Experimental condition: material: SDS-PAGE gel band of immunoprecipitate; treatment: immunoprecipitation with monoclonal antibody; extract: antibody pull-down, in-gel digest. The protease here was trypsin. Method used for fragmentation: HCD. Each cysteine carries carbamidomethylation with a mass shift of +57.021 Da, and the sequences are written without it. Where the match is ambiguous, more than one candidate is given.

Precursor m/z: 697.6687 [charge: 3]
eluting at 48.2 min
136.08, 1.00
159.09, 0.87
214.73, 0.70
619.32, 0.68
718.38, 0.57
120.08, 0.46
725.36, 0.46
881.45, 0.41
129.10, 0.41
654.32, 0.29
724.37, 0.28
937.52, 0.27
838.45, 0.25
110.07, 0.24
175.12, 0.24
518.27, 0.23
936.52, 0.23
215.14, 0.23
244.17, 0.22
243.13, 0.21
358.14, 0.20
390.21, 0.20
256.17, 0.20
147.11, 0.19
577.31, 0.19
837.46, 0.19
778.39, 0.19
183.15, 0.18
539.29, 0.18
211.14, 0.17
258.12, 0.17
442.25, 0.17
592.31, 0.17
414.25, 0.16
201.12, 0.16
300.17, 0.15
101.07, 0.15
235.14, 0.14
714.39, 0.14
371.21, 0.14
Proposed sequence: LEGFALM[Oxidation]ADM[Oxidation]VYVTQSAGR
Est. probability: 90%
PTMs: oxidation on M7 and oxidation on M10 | Formula: C90H143N23O30S2 | Error: +1.4 ppm | Matched intensity: 35% | Bonds covered: 6 of 18 | Residues the ladder does not order: L1-E2, G3-V11, T14-Q15, S16-G18
Peak labels: immonium Q = 101.07; immonium F = 120.08; immonium Y = 136.08; y1 = 175.12; a2 = 215.14; b2 = 243.13; y4 = 390.21; y6 = 619.32; y7 = 718.38; y8 = 881.45